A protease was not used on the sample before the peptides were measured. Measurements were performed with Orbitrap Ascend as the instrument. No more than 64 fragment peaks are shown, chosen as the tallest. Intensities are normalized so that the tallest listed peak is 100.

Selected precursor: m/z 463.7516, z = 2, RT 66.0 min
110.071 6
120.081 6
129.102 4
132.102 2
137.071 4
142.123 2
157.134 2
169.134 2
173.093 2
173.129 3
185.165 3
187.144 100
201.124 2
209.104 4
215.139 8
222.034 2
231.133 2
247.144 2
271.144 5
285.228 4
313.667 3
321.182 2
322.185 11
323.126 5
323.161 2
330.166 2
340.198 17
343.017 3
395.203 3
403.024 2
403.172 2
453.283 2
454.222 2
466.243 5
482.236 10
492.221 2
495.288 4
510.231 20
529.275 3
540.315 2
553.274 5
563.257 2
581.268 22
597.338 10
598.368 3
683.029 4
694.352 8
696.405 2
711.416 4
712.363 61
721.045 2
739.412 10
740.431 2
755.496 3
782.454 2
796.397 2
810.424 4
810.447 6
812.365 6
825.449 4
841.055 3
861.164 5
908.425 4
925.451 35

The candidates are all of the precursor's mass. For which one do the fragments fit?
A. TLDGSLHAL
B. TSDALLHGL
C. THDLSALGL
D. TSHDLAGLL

A, i.e. TLDGSLHAL.

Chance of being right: 99%
Peak identities:
mz,ion
132.102,y1 +L
340.198,y3 +HA
453.283,y4 +L
540.315,y5 +S
597.338,y6 +G
712.363,y7 +D
825.449,y8 +L
215.139,b2 +TL
330.166,b3 +D
694.352,y7-H2O
187.144,a2
173.129,internal SL-CO
201.124,internal SL
209.104,internal HA
395.203,internal GSLH
110.071,immonium H